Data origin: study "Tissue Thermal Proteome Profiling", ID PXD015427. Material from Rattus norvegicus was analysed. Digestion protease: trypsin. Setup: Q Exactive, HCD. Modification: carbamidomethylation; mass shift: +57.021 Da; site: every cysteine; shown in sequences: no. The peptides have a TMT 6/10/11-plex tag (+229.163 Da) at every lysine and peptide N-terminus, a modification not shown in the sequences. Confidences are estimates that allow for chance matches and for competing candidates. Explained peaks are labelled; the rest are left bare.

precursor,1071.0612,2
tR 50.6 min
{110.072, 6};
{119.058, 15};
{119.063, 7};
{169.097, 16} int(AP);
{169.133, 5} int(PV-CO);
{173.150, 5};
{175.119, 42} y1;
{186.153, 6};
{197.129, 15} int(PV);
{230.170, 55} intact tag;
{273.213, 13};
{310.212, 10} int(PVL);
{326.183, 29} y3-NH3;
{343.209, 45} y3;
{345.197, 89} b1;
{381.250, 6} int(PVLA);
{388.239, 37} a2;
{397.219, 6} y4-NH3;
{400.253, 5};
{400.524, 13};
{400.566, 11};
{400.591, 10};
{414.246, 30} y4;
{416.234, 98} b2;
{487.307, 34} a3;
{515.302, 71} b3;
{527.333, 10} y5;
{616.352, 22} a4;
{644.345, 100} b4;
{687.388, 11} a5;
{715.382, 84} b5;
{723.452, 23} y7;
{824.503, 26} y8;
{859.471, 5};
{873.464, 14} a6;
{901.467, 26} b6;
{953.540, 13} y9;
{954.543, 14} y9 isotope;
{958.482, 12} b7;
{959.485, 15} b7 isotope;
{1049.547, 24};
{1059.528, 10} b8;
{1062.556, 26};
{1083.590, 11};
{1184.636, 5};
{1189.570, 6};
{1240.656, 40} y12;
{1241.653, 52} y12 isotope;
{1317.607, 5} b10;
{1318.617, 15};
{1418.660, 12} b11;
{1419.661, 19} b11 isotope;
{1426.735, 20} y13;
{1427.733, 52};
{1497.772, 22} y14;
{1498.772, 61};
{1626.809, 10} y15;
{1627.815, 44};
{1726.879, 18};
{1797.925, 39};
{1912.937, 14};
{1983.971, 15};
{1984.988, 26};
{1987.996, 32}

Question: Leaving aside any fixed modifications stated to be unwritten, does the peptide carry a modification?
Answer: None.

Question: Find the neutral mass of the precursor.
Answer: That works out to 2140.108 Da: (m/z − 1.00728) × 2.

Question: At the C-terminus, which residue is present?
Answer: Arginine, i.e. R.

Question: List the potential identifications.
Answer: DAVEAWGTEETPVLAPAR [99%]

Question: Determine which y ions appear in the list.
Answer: y1, y3, y4, y5, y7, y8, y9, y12, y13, y14 and y15.

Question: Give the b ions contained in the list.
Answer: b1, b2, b3, b4, b5, b6, b7, b8, b10 and b11.

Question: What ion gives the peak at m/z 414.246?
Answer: m/z 414.246 is due to y4, that is, the last 4 residues (APAR), charge 1+.

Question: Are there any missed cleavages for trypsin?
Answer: There are none.